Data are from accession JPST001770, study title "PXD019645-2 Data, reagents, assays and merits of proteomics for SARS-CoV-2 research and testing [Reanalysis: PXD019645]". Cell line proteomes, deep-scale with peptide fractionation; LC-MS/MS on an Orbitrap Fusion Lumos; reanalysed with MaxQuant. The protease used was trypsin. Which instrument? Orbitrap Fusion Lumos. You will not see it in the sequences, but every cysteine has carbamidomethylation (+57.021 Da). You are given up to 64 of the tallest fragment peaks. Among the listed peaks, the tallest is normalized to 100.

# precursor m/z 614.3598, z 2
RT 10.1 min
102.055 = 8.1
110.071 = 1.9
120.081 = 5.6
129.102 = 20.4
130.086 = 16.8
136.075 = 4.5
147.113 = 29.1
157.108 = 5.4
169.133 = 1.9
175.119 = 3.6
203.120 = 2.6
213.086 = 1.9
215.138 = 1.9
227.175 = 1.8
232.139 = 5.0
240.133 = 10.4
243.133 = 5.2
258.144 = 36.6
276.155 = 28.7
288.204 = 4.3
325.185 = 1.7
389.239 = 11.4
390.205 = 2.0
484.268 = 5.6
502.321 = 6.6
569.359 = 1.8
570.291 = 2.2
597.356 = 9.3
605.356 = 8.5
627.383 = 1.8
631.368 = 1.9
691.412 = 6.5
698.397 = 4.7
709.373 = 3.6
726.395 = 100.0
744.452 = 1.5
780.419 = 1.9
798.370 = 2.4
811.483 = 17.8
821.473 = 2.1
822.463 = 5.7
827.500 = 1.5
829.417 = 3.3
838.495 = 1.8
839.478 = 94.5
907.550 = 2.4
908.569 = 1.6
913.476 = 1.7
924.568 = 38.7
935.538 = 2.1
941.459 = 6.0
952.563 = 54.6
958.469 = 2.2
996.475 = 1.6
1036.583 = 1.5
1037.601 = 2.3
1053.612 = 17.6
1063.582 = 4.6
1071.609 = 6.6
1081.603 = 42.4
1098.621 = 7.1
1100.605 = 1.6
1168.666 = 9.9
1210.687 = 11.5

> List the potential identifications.
* RPMVIEIIEK [confident, 99%]

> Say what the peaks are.
b6 = 726.40, b7 = 839.48, b8 = 952.56, b9 = 1081.60, a8 = 924.57, y2-H2O = 258.14, y1 = 147.11, y2 = 276.16, y1-H2O = 129.10, a7 = 811.48, a9 = 1053.61, y1-NH3 = 130.09, y3 = 389.24, b5 = 597.36, parent-H2O++ = 605.36, imm E = 102.06, y4 = 502.32, y9 = 1071.61, b4 = 484.27, int IE = 243.13, a6 = 698.40, b6-NH3 = 709.37, int PMVIE = 570.29, b8-NH3 = 935.54, b7-H2O = 821.47, int IE-CO = 215.14, y5 = 631.37, a5 = 569.36, int II = 227.18, y6 = 744.45